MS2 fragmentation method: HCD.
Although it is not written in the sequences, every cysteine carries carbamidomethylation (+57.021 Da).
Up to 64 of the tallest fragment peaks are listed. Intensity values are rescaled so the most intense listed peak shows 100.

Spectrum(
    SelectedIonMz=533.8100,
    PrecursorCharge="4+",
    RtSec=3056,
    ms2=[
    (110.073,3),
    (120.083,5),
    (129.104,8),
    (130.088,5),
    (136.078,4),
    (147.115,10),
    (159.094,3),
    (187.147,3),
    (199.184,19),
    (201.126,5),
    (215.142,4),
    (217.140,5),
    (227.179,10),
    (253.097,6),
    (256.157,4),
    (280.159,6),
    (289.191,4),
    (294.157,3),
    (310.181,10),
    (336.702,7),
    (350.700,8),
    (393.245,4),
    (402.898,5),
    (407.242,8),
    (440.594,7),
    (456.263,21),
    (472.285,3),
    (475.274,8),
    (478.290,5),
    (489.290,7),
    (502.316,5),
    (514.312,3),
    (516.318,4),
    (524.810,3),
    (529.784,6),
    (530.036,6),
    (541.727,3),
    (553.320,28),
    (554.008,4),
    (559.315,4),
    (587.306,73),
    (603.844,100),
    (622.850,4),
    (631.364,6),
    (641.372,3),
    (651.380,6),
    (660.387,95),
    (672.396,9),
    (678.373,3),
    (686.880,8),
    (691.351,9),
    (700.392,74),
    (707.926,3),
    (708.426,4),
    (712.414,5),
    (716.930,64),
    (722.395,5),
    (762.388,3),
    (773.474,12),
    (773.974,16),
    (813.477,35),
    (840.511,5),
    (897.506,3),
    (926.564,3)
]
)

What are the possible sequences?
* AREVMILITGAHKAFALYK [confident]

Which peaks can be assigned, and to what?
* 603.844 = y11++
* 660.387 = y12++
* 700.392 = b6
* 587.306 = b5
* 716.930 = y13++
* 813.477 = b7
* 553.320 = y10++
* 456.263 = b4
* 199.184 = int. IL-CO
* 773.974 = y14++ M+1
* 773.474 = y14++
* 310.181 = y2
* 227.179 = int. IL
* 147.115 = y1
* 672.396 = a6
* 407.242 = b7++
* 129.104 = y1-H2O
* 350.700 = b6++
* 489.290 = y8++
* 440.594 = y12+++
* 651.380 = y12-H2O++
* 712.414 = y6
* 120.083 = imm(F)
* 402.898 = y11+++
* 478.290 = y13+++
* 840.511 = y7
* 130.088 = y1-NH3
* 559.315 = a5
* 708.426 = y13-H2O++ M+1
* 215.142 = int. IT
* 136.078 = imm(Y)
* 514.312 = b9++
* 707.926 = y13-H2O++
* 110.073 = imm(H)
* 187.147 = int. IT-CO
* 294.157 = b5++
* 524.810 = y9++
* 926.564 = b8
* 641.372 = y5

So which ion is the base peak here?
The signal at m/z 603.844 corresponds to y11++, namely the last 11 residues (TGAHKAFALYK), charge 2+.

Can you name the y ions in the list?
y1, y2, y5, y6, y7, y8, y9, y10, y11, y12, y13 and y14.

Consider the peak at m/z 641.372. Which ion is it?
The ion y5 gives the peak at m/z 641.372; it corresponds to the last 5 residues (FALYK), charge 1+.